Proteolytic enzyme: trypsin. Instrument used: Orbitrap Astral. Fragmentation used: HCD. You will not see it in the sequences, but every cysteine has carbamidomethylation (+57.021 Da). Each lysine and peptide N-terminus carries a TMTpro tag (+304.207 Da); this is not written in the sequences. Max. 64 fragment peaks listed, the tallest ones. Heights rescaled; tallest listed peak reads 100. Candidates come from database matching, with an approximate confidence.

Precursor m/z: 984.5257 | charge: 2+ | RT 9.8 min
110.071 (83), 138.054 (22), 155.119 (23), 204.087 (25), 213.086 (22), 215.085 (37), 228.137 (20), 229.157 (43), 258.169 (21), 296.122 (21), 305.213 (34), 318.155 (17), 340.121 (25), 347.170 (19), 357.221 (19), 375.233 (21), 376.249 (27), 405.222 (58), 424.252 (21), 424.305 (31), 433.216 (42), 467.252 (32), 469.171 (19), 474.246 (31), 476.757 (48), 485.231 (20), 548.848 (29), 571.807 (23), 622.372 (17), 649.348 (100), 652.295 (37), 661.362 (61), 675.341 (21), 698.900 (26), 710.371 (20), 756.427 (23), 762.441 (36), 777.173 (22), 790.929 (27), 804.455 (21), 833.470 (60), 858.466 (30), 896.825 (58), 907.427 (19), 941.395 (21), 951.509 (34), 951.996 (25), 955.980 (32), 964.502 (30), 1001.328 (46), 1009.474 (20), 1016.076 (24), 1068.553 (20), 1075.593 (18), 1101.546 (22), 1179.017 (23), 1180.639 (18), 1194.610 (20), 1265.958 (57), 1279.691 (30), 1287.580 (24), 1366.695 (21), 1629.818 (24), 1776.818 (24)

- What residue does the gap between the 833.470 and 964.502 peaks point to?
  It works out to 131.032, which fits methionine (M) (residue mass 131.040).

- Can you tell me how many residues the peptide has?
  Number of residues: 16.

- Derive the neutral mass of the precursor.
  Take the m/z, subtract 1.00728, multiply what remains by 2, and you get 1967.037 Da.

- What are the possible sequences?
  - AASDIAMTELPPTHPI (99%)

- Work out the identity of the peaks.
  110.071 [immonium H]; 229.157 [y2]; 305.213 [intact tag]; 376.249 [b1]; 649.348 [b4]; 661.362 [y6]; 756.427 [y7-H2O]; 762.441 [b5]; 833.470 [b6]; 964.502 [b7]; 1194.610 [b9]